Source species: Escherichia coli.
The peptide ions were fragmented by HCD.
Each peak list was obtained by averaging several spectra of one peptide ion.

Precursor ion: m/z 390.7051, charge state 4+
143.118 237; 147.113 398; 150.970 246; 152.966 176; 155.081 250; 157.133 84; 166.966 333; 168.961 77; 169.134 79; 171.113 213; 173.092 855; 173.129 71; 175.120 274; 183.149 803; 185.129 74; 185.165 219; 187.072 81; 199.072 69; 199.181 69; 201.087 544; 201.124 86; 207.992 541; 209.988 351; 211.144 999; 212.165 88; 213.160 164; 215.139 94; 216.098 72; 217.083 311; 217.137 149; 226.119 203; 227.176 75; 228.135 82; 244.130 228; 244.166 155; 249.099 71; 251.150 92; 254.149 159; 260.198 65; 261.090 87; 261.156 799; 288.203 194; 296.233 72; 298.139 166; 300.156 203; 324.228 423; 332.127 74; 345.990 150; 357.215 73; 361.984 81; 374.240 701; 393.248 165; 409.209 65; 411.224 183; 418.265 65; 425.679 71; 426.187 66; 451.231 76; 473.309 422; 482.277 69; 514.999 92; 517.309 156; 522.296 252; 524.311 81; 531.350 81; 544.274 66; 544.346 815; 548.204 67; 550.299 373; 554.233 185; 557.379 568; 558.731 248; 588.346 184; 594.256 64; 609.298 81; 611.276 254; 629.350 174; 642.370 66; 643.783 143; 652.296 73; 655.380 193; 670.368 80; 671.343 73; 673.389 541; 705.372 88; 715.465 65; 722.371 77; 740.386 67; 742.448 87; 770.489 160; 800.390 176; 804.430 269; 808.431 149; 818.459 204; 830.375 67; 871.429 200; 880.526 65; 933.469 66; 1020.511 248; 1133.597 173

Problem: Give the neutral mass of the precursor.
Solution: It comes to 1558.791 Da, via (m/z − 1.00728) × 4.

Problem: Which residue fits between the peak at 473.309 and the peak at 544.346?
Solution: Here the gap is 71.037, a match for alanine (A) with its residue mass of 71.037.

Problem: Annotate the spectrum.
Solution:
* 147.113 = y1
* 261.156 = y2
* 374.240 = y3
* 473.309 = y4
* 544.346 = y5
* 673.389 = y6
* 201.087 = b2
* 298.139 = b3
* 411.224 = b4
* 524.311 = b5
* 740.386 = b7
* 244.130 = y2-NH3
* 357.215 = y3-NH3
* 655.380 = y6-H2O
* 722.371 = b7-H2O
* 173.092 = a2
* 300.156 = internal-EAV
* 324.228 = internal-PLI

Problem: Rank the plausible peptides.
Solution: AEPLISEM[Oxidation]EAVINK (99%)

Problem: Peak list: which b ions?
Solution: b2, b3, b4, b5 and b7.